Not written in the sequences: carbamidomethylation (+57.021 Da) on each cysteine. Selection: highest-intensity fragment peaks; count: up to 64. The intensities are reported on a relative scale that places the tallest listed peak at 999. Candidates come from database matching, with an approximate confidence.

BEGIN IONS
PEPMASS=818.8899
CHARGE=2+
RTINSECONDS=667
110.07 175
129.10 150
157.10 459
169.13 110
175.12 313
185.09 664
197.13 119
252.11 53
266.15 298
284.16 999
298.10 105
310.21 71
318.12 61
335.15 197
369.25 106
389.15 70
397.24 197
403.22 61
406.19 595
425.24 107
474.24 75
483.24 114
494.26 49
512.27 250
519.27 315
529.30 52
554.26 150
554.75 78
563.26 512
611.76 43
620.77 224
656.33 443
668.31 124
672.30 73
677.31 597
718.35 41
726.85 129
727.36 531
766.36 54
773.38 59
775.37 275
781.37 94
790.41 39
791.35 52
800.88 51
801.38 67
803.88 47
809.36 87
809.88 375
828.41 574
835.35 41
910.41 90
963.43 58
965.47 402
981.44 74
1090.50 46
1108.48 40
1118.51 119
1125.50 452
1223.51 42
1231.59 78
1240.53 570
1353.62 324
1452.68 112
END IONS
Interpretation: SPVLDCHTAHIACR (confidence 99%)
Calculated monoisotopic mass: 1635.7610 Da
Mass error: +2.6 ppm
Taxon: Saccharomyces cerevisiae
Observed mass: 1635.765 Da
Residues the ladder does not order: none
Interpreted peaks: 175.12: y1 +R; 335.15: y2 +C; 406.19: y3 +A; 519.27: y4 +I; 656.33: y5 +H; 727.36: y6 +A; 828.41: y7 +T; 965.47: y8 +H; 483.24: y8++; 1125.50: y9 +C; 563.26: y9++; 1240.53: y10 +D; 620.77: y10++; 1353.62: y11 +L; 677.31: y11++; 1452.68: y12 +V; 726.85: y12++; 775.37: y13++ +P; 185.09: b2 +SP; 284.16: b3 +V; 397.24: b4 +L; 512.27: b5 +D; 672.30: b6 +C; 809.36: b7 +H; 910.41: b8 +T; 981.44: b9 +A; 1118.51: b10 +H; 1231.59: b11 +I; 318.12: y2-NH3; 474.24: y8-H2O++; 1108.48: y9-NH3; 554.26: y9-H2O++; 554.75: y9-NH3++; 1223.51: y10-NH3; 611.76: y10-H2O++; 668.31: y11-H2O++; 766.36: y13-H2O++; 266.15: b3-H2O; 494.26: b5-H2O; 791.35: b7-H2O; 963.43: b9-H2O; 157.10: a2; 369.25: a4; 781.37: a7; 1090.50: a10; 809.88: p-H2O++; 169.13: internal-PV-CO; 197.13: internal-PV; 298.10: internal-CH; 310.21: internal-PVL; 425.24: internal-PVLD; 110.07: imm(H)

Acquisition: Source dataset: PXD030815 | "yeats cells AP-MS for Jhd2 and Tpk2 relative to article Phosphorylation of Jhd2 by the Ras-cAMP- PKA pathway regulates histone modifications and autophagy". The sample under study is from Saccharomyces cerevisiae. Conditions of this sample: material: affinity-purified protein complexes from cell lysate; medium: YPD rich medium; time: grown to OD600 1.0; extract: anti-FLAG or IgG bead affinity purification, on-bead trypsin digest. Cleavage enzyme: trypsin. Data were collected with HCD fragmentation on Q Exactive HF.